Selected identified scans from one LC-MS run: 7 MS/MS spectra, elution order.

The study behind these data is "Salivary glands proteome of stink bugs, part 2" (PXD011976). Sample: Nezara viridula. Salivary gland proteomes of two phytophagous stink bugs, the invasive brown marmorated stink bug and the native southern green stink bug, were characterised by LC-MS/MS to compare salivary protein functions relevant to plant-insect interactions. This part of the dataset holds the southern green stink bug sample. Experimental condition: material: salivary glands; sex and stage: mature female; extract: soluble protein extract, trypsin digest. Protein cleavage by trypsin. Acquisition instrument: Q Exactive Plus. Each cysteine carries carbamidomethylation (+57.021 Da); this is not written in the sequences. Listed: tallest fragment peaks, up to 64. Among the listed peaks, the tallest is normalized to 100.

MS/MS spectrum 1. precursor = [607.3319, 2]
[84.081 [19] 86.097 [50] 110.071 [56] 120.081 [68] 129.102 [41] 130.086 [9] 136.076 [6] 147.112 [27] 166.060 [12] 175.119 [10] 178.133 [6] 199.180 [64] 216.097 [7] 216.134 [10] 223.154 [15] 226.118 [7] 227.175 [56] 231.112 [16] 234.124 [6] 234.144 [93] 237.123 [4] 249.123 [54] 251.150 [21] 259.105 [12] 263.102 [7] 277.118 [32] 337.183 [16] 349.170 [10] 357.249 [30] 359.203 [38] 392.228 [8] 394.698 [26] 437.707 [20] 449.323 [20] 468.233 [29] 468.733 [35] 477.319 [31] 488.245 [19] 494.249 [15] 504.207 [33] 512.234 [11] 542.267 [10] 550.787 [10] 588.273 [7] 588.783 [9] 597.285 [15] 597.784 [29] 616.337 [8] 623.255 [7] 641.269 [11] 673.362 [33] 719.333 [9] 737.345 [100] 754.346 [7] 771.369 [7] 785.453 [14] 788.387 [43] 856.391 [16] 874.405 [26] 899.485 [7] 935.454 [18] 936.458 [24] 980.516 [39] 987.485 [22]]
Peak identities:
147.112 → y1
234.144 → y2
349.170 → y3
512.234 → y4
737.345 → y6
874.405 → y7
437.707 → y7^2
987.485 → y8
494.249 → y8^2
550.787 → y9^2
227.175 → b2
477.319 → b4
980.516 → b8
129.102 → y1-18
130.086 → y1-17
216.134 → y2-18
719.333 → y6-18
856.391 → y7-18
199.180 → a2
449.323 → a4
223.154 → internal-IH-28
226.118 → internal-PQ
251.150 → internal-IH
504.207 → internal-PQYN(deam)
84.081 → imm(K-17)
86.097 → imm(L/I)
110.071 → imm(H)
136.076 → imm(Y)
First choice: IIIHPQYN(deam)SK (confident, 99%)
Share of listed intensity explained: 55%; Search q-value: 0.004; Protein match: limulus clotting factor C (NEZAVI_LOCUS14981, A0A9P0MWT7); Protein's organism: Nezara viridula; Residues whose order the peaks leave open: P5-Q6

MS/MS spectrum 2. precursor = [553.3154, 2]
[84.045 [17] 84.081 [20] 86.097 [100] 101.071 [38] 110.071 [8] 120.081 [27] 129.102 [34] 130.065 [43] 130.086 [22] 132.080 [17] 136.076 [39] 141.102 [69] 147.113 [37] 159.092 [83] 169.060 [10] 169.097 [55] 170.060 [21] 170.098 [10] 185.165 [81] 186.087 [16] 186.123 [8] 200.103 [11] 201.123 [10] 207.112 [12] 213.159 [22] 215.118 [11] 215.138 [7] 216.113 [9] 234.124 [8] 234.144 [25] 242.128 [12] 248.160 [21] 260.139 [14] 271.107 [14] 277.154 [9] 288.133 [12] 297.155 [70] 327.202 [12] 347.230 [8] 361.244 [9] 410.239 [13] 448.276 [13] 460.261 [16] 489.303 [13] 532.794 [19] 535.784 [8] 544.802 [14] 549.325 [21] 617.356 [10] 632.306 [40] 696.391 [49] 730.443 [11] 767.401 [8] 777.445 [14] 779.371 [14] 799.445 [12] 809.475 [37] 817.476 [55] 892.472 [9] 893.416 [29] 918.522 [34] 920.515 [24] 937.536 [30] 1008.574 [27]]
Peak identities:
147.113 → y1
234.144 → y2
347.230 → y3
448.276 → y4
549.325 → y5
696.391 → y6
809.475 → y7
937.536 → y8
1008.574 → y9
169.097 → b2
297.155 → b3
410.239 → b4
129.102 → y1-18
130.086 → y1-17
920.515 → y8-17
460.261 → y8-18^2
141.102 → a2
544.802 → prec-17^2
200.103 → internal-AQ
201.123 → internal-LS
215.138 → internal-TL
84.045 → imm(Q-17)
84.081 → imm(K-17)
86.097 → imm(L/I)
101.071 → imm(Q)
120.081 → imm(F)
First choice: PAQIFTTLSK (confident, 99%)
Share of listed intensity explained: 51%; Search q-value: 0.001; Protein match: Bifunctional purine biosynthesis protein ATIC (NEZAVI_LOCUS11841, A0A9P0MQ80); Protein's organism: Nezara viridula; Residues whose order the peaks leave open: none

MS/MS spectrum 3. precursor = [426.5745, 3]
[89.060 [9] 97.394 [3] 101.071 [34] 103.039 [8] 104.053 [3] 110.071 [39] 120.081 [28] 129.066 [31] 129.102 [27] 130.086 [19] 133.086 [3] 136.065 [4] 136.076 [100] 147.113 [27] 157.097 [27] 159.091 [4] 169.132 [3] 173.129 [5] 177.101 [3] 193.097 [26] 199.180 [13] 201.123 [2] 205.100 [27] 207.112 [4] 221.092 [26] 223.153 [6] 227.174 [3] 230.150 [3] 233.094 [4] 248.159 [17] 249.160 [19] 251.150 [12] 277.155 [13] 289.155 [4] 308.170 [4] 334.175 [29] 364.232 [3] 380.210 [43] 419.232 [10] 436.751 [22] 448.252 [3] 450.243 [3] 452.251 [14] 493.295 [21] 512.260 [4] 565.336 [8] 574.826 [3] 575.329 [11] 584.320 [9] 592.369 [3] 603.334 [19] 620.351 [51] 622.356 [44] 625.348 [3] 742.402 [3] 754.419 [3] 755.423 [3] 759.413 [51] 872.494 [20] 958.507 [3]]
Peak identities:
147.113 → y1
248.159 → y2
452.251 → y4
565.336 → y5
622.356 → y6
759.413 → y7
380.210 → y7^2
872.494 → y8
436.751 → y8^2
493.295 → y9^2
574.826 → y10^2
603.334 → y11^2
129.066 → b2
129.102 → y1-18
130.086 → y1-17
230.150 → y2-18
101.071 → a2
193.097 → internal-GY-28
199.180 → internal-LL-28
221.092 → internal-GY
223.153 → internal-LH-28
227.174 → internal-LL
249.160 → internal-YL-28
251.150 → internal-LH
277.155 → internal-YL
308.170 → internal-LHG
334.175 → internal-GYL
364.232 → internal-LLH
110.071 → imm(H)
120.081 → imm(F)
136.076 → imm(Y)
575.329 → y10^2 isotope
First choice: AGYLLHGLGFTK with an M+1 precursor (confident, 99%)
Share of listed intensity explained: 78%; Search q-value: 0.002; Protein match: ATP-binding cassette sub-family F member 2 (NEZAVI_LOCUS5389, A0A9P0EA75); Protein's organism: Nezara viridula; Residues whose order the peaks leave open: G9-F10

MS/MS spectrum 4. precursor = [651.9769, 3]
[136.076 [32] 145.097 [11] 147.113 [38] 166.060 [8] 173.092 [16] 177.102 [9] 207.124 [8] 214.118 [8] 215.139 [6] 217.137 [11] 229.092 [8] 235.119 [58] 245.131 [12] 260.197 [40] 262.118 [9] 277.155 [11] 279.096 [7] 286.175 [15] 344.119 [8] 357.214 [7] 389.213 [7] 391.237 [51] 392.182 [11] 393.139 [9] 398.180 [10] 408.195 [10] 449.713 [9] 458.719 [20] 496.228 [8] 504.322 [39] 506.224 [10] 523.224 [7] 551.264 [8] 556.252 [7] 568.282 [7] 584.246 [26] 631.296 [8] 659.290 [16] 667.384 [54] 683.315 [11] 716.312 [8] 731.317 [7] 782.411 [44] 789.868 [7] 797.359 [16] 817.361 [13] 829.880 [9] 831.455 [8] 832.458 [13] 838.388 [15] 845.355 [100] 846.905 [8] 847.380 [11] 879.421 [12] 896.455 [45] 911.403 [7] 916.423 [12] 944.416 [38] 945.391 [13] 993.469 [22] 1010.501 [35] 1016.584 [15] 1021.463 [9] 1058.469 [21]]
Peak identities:
147.113 → y1
260.197 → y2
391.237 → y3
504.322 → y4
667.384 → y5
782.411 → y6
896.455 → y7
1010.501 → y8
846.905 → y14^2
262.118 → b3
496.228 → b5
659.290 → b6
716.312 → b7
845.355 → b8
944.416 → b9
1058.469 → b10
879.421 → y7-17
993.469 → y8-17
789.868 → y13-17^2
838.388 → y14-17^2
631.296 → a6
817.361 → a8
207.124 → internal-PH-28
214.118 → internal-VN
217.137 → internal-LM-28
229.092 → internal-NN
235.119 → internal-PH
245.131 → internal-LM
277.155 → internal-YL
279.096 → internal-DY
344.119 → internal-NND
392.182 → internal-DYL
393.139 → internal-NDY
398.180 → internal-PHY
408.195 → internal-YLM
506.224 → internal-NDYL
523.224 → internal-DYLM
584.246 → internal-PHYGE
683.315 → internal-PHYGEV
136.076 → imm(Y)
First choice: GGFPHYGEVNNDYLMIK (confident, 99%)
Share of listed intensity explained: 78%; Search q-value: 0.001; Protein match: 60S ribosomal protein L3 (NEZAVI_LOCUS2120, A0A9P0E530); Protein's organism: Nezara viridula; Peptide ends: one end was not made by the enzyme; Residues whose order the peaks leave open: G1-F3, P4-H5

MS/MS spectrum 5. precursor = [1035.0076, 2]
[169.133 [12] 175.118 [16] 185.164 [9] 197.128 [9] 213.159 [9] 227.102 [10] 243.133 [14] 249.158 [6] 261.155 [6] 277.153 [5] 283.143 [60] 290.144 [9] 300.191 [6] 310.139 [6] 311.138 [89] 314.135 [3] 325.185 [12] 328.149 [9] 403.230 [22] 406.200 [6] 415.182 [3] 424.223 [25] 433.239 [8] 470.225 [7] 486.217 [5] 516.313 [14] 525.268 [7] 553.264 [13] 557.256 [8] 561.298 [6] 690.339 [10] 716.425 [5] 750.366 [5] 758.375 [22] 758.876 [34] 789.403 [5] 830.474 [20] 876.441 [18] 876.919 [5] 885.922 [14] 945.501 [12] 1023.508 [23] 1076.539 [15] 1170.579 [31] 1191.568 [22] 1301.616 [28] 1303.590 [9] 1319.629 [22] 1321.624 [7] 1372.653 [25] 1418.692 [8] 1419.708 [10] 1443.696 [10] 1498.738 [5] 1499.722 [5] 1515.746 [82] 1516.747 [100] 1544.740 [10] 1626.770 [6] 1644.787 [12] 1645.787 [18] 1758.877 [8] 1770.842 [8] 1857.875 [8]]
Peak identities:
175.118 → y1
290.144 → y2
403.230 → y3
516.313 → y4
716.425 → y6
830.474 → y7
945.501 → y8
1076.539 → y9
1191.568 → y10
1319.629 → y11
1418.692 → y12
1515.746 → y13
758.375 → y13^2
1644.787 → y14
311.138 → b2
424.223 → b3
553.264 → b4
1301.616 → y11-18
1626.770 → y14-18
283.143 → a2
525.268 → a4
169.133 → internal-PV-28
197.128 → internal-PV
227.102 → internal-EP
243.133 → internal-IE
249.158 → internal-YI-28
277.153 → internal-YI
325.185 → internal-PVQ
406.200 → internal-YIE
758.876 → y13^2 isotope
1419.708 → y12 isotope
1516.747 → y13 isotope
1645.787 → y14 isotope
First choice: FYIEPVQDMDNSLILDR with an M+1 precursor (confident, 99%)
Share of listed intensity explained: 72%; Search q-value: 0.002; Protein match: Phosphatidylinositol-3-phosphatase SAC1 (NEZAVI_LOCUS3756, A0A9P0EAR4); Protein's organism: Nezara viridula; Residues whose order the peaks leave open: F1-Y2, S12-L13

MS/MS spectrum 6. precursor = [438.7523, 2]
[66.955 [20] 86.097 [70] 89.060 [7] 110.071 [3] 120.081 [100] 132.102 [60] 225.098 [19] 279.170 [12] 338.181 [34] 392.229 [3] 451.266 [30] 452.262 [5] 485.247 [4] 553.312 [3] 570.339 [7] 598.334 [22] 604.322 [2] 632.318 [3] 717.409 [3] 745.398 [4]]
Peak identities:
132.102 → y1
279.170 → y2
225.098 → b2
338.181 → b3
451.266 → b4
598.334 → b5
745.398 → b6
570.339 → a5
717.409 → a6
86.097 → imm(L/I)
110.071 → imm(H)
120.081 → imm(F)
First choice: SHLLFFL (confident, 98%)
Share of listed intensity explained: 89%; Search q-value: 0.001; Protein match: Protein disulfide-isomerase (NEZAVI_LOCUS9495, A0A9P0HDX3); Protein's organism: Nezara viridula; Peptide ends: one end was not made by the enzyme; Residues whose order the peaks leave open: S1-H2

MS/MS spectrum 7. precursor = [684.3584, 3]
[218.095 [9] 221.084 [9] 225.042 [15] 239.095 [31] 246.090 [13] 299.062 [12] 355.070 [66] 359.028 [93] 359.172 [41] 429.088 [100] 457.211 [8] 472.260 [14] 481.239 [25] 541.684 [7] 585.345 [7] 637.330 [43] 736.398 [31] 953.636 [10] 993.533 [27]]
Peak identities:
481.239 → y4
637.330 → y6
736.398 → y7
993.533 → y10
246.090 → b2
359.172 → b3
472.260 → b4
585.345 → b5
218.095 → a2
First choice: NMIILPEM(ox)VGSIVGVYNGK with an M+1 precursor (probable, 90%)
Share of listed intensity explained: 37%; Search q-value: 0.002; Protein match: 40S ribosomal protein S15 (NEZAVI_LOCUS9465, A0A9P0MPN6); Protein's organism: Nezara viridula; Residues whose order the peaks leave open: N1-M2, P6-V9, G10-I12, G14-V15, Y16-K19